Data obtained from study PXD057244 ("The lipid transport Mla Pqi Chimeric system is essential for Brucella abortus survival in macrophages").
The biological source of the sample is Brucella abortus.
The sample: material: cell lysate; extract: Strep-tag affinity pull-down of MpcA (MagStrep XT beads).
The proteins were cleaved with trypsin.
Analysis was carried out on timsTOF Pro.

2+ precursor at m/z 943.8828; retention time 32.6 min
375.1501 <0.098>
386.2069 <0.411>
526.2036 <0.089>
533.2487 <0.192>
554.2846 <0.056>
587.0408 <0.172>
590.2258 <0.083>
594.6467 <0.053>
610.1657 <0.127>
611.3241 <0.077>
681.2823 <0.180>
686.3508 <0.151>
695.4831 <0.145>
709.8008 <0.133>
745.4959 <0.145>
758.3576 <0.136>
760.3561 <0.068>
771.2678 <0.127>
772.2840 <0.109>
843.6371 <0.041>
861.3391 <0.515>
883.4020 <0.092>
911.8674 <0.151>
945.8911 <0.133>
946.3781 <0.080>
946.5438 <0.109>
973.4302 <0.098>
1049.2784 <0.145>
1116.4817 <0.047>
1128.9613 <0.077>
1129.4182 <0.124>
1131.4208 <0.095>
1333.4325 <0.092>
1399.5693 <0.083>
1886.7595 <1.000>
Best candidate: KDAAPAGM[Oxidation]PGGM[Oxidation]GGMGGMDF - 0.80; KDAAPAGM[Oxidation]PGGMGGM[Oxidation]GGMDF - 0.05
Species: Brucella abortus | Precursor neutral mass: 1885.751 Da
Annotated peaks (first sequence): 386.2069 [b(4)]; 526.2036 [y(5)]; 554.2846 [b(6)]; 611.3241 [b(7)]; 681.2823 [b(15)^2]; 709.8008 [b(16)^2]; 758.3576 [b(8)]; 771.2678 [y(8)]; 861.3391 [b(19)^2]; 1116.4817 [b(12)]; 1129.4182 [y(12)]; 1886.7595 [prec]